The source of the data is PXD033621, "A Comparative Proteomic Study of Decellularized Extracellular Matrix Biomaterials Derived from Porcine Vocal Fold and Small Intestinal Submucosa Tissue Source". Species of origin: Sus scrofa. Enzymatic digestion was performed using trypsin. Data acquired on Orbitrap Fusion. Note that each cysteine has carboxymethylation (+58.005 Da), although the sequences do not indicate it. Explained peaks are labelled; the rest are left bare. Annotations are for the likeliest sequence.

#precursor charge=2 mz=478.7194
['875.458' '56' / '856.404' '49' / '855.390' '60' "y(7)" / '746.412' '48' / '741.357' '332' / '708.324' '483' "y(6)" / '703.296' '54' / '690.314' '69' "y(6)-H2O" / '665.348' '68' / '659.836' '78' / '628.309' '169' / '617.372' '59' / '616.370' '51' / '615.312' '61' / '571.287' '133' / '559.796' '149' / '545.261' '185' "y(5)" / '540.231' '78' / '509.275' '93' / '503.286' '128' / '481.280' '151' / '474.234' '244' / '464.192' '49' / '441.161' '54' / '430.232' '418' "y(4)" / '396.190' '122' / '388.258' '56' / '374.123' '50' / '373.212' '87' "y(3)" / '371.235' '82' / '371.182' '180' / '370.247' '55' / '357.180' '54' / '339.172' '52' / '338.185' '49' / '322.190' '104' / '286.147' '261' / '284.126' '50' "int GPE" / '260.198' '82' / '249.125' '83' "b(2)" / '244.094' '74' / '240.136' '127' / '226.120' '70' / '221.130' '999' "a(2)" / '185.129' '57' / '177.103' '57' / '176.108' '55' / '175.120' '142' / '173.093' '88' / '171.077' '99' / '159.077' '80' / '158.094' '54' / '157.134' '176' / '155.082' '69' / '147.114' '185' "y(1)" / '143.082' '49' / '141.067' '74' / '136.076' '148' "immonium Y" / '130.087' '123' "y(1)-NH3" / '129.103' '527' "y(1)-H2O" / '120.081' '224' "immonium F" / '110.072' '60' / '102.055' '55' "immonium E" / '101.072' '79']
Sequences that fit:
1. TFYDGPEK (prob. 99%)
Mods: none
Formula: C44H61N9O15
Calculated monoisotopic mass: 955.4287 Da
Error: -4.7 ppm
Source protein: NADH dehydrogenase [ubiquinone] 1 beta subcomplex subunit 5, mitochondrial (NDUFB5, A0A8D0U647)
Taxon: Sus scrofa
Neutral mass: 955.424 Da